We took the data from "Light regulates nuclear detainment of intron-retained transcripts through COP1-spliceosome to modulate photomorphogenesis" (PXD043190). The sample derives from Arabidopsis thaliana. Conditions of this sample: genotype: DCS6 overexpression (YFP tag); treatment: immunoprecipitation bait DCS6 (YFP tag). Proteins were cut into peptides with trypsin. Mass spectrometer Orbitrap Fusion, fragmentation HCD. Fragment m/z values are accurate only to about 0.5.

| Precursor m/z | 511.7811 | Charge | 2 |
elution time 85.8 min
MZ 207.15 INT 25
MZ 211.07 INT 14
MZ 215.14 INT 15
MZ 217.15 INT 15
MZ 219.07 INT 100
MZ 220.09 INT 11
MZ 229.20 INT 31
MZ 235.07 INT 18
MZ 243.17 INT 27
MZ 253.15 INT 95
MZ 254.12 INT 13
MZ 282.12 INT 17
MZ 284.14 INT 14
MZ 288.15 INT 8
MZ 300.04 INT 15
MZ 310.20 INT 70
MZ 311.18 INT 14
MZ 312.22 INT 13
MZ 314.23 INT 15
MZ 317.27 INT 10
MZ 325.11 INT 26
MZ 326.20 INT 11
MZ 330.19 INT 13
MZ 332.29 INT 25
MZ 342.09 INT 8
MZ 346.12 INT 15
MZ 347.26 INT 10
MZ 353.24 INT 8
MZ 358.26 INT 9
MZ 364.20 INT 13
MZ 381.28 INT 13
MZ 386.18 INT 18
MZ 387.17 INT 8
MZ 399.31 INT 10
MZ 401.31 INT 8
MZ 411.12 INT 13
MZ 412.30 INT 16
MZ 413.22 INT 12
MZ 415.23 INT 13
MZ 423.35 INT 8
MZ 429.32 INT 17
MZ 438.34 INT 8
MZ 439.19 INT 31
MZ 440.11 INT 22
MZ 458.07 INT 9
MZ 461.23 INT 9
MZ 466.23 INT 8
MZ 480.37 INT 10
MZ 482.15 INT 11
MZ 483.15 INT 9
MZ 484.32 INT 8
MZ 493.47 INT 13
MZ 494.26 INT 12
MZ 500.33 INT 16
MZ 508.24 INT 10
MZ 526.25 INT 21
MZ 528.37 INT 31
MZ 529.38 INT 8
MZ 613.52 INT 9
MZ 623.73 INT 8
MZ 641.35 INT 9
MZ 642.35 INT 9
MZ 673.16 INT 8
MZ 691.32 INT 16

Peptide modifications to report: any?
Modifications to report: none.

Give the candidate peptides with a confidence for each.
AFLPVIESF
Confidence in the match: very strong

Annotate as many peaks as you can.
b2 219.07; y2 253.15; b3-H2O 314.23; b3 332.29; y3-H2O 364.20; b4 429.32; b5 528.37; b5 isotope 529.38; b6 641.35; y6 691.32